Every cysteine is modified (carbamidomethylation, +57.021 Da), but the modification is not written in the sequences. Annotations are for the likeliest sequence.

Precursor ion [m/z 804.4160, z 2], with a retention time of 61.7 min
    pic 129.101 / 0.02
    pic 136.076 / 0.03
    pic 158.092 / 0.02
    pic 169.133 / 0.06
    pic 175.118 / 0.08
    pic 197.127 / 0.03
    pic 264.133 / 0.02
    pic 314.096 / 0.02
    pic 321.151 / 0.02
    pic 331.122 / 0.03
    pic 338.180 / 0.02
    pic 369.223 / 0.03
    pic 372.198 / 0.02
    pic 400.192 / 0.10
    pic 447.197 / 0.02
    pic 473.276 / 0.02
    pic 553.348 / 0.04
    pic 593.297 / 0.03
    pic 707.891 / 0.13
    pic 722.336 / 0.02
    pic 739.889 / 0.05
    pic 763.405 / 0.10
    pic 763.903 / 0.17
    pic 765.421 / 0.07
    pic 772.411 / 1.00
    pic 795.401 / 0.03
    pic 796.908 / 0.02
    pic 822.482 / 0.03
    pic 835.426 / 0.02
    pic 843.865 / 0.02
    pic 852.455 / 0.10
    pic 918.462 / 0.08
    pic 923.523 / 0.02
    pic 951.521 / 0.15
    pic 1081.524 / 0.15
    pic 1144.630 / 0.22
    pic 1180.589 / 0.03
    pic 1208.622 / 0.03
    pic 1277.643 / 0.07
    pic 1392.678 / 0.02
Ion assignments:
mz,ion
175.12,y1
338.18,y2
1208.62,y10
739.89,y12^2
400.19,b3
822.48,b7
951.52,b8
158.09,y1-17
321.15,y2-17
593.30,y5-64
835.43,y7-64
1144.63,y10-64
707.89,y12-64^2
372.20,a3
923.52,a8
772.41,precursor-64^2
795.40,precursor-18^2
136.08,imm. Y
Suggested sequence: ENRPVLIEAM[+15.9949]TYR (near certain)
PTMs: oxidation on M10
Calculated monoisotopic mass: 1606.8137 Da
Backbone bonds with an ion: 6 of 12

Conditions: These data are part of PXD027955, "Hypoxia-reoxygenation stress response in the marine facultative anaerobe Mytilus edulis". The sample comes from Mytilus edulis. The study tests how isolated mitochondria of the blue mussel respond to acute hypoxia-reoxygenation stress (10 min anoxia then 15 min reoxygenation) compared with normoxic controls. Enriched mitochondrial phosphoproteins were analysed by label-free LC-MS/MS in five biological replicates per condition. The sample: material: digestive gland mitochondria; extract: phosphoprotein enrichment; treatment: hypoxia-reoxygenation (10 min anoxia, 15 min reoxygenation). The protease here was trypsin. Acquisition instrument: Q Exactive.